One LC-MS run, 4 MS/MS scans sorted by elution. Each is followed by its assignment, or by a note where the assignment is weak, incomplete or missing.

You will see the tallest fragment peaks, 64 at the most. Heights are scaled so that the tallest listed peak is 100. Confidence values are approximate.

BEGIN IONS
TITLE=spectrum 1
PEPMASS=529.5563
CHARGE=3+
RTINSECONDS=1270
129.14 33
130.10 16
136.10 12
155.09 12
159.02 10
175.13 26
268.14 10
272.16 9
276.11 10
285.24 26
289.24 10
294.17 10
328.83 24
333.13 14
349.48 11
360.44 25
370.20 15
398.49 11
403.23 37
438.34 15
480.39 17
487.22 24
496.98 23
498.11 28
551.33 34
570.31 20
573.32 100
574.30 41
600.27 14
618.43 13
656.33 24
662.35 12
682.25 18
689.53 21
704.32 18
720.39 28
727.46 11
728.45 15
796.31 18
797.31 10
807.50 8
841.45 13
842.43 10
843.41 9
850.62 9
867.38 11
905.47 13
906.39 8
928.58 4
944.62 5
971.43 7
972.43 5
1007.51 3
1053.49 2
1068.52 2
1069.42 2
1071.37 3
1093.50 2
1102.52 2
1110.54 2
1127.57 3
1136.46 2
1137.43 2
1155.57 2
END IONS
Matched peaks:
* 175.13 = y1
* 289.24 = y2
* 403.23 = y3
* 573.32 = y5
* 720.39 = y6
* 905.47 = y9
* 728.45 = y14(2+)
* 551.33 = b5
* 682.25 = b6
* 370.20 = b7(2+)
* 796.31 = b8
* 867.38 = b9
* 1071.37 = b11
* 272.16 = y2-NH3
* 1053.49 = b11-H2O
* 574.30 = y5 M+1
* 797.31 = b8 M+1
* 906.39 = y9 M+1
Best candidate: MGQM(+31.99)AMGGAM(+15.99)GINNR
Confidence: 0.45
Runners-up: M(+31.99)GQMAMGGAM(+15.99)GINNR, probability 0.35; MGQMAM(+31.99)GGAM(+15.99)GINNR, probability 0.10
Protein's organism: Homo sapiens

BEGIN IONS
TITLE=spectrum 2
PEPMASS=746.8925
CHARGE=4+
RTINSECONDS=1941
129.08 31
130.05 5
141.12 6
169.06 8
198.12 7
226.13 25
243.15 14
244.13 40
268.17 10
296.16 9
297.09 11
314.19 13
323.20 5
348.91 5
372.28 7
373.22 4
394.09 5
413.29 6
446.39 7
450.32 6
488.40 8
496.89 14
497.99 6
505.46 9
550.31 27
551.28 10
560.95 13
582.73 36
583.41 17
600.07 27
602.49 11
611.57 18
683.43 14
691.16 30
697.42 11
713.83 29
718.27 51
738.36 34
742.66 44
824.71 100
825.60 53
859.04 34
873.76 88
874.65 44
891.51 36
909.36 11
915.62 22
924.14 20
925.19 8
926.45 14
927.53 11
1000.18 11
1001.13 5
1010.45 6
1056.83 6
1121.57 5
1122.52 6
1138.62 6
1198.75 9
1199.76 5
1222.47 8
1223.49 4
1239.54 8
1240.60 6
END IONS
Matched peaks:
* 244.13 = y2
* 372.28 = y3
* 1198.75 = y11
* 600.07 = y11(2+)
* 683.43 = y12(2+)
* 873.76 = y16(2+)
* 582.73 = y16(3+)
* 924.14 = y17(2+)
* 859.04 = y24(3+)
* 243.15 = b2
* 314.19 = b3
* 909.36 = b9
* 1010.45 = b10
* 1138.62 = b11
* 1239.54 = b12
* 129.08 = y1-H2O
* 691.16 = y13-H3PO4(2+)
* 296.16 = b3-H2O
* 297.09 = b3-NH3
* 394.09 = b4-NH3
* 1121.57 = b11-NH3
* 1222.47 = b12-NH3
* 226.13 = b2-NH3 or y2-H2O
* 550.31 = y15(3+) or y16-H3PO4(3+)
* 824.71 = y16-H3PO4(2+) or y15(2+)
* 891.51 = y25(3+) or b9-H2O
* 742.66 = precursor-H2O(4+)
* 1199.76 = y11 M+1
* 1223.49 = b12-NH3 M+1
* 1240.60 = b12 M+1
Best candidate: QNAPPKGTDTQTPAVLS(+79.97)PSKTQATLKPK
Confidence: 0.95
Error: +1.0 ppm
Protein's organism: Homo sapiens

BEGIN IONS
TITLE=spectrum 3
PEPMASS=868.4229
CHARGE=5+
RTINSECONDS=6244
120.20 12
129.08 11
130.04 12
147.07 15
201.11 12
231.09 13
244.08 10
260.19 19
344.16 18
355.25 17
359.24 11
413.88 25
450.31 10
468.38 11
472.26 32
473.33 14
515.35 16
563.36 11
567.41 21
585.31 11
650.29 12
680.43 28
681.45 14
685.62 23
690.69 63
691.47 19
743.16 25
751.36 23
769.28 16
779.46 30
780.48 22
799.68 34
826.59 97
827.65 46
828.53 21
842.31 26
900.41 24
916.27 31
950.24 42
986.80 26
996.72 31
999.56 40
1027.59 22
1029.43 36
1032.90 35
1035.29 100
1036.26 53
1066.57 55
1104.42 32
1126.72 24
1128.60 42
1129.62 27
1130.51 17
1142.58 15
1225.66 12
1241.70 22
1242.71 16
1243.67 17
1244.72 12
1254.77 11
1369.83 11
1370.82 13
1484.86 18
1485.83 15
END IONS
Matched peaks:
* 147.07 = y1
* 260.19 = y2
* 359.24 = y3
* 472.26 = y4
* 826.59 = y7
* 413.88 = y7(2+)
* 996.72 = y9
* 563.36 = y10(2+)
* 1254.77 = y11
* 1369.83 = y12
* 685.62 = y12(2+)
* 1484.86 = y13
* 743.16 = y13(2+)
* 799.68 = y14(2+)
* 986.80 = y17(2+)
* 1035.29 = y18(2+)
* 690.69 = y18(3+)
* 950.24 = y25(3+)
* 1032.90 = y27(3+)
* 1066.57 = y28(3+)
* 769.28 = b5
* 916.27 = b6
* 1029.43 = b7
* 515.35 = b7(2+)
* 1142.58 = b8
* 1243.67 = b9
* 129.08 = y1-H2O
* 1126.72 = b18-H2O(2+)
* 120.20 = immonium F
* 473.33 = y4 M+1
* 827.65 = y7 M+1
* 1244.72 = b9 M+1
* 1485.83 = y13 M+1
Best candidate: C(+305.07)SEGSFLLTTFPRPVTVEPMDQLDDEEGLPEKLVIK
Confidence: 0.85
Runners-up: none of these, probability 0.15
Error: -0.3 ppm
Protein's organism: Homo sapiens

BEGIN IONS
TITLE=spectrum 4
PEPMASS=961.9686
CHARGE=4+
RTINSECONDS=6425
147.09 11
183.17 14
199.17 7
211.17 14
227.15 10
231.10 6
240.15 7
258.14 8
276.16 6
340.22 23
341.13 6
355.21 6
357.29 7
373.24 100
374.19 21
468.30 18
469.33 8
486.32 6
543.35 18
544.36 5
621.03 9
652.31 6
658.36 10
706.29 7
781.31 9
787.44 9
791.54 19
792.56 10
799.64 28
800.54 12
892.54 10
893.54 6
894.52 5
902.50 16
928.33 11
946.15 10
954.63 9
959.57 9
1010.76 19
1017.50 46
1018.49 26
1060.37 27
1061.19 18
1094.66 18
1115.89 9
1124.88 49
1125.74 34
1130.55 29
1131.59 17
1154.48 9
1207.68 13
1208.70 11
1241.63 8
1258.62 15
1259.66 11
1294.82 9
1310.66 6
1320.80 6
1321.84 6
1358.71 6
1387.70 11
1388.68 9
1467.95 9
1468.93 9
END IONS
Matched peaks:
* 147.09 = y1
* 276.16 = y2
* 373.24 = y3
* 486.32 = y4
* 543.35 = y5
* 658.36 = y6
* 787.44 = y7
* 902.50 = y8
* 1017.50 = y9
* 1130.55 = y10
* 1258.62 = y11
* 1387.70 = y12
* 799.64 = y14(2+)
* 781.31 = b5
* 928.33 = b6
* 1154.48 = b8
* 1060.37 = b17(2+)
* 1124.88 = b18(2+)
* 258.14 = y2-H2O
* 355.21 = y3-H2O
* 468.30 = y4-H2O
* 1241.63 = y11-NH3
* 1010.76 = b16(2+) or y18-H2O(2+)
* 374.19 = y3 M+1
* 544.36 = y5 M+1
* 1018.49 = y9 M+1
* 1131.59 = y10 M+1
* 1259.66 = y11 M+1
* 1388.68 = y12 M+1
Best candidate: C(+305.07)SEGVFLLTTTPRPVIVEPLEQLDDEDGLPEK
Confidence: 0.85
Runners-up: none of these, probability 0.15
Error: +0.5 ppm
Protein's organism: Homo sapiens

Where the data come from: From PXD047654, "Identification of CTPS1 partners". The origin of the sample is Homo sapiens. Experimental condition: strain: HEK293T; material: cells; extract: GFP-Trap immunoprecipitate, on-bead tryptic digest. The digest was prepared with trypsin. Measured on Orbitrap Fusion (HCD). MS2 resolution: low (0.5 m/z tolerance).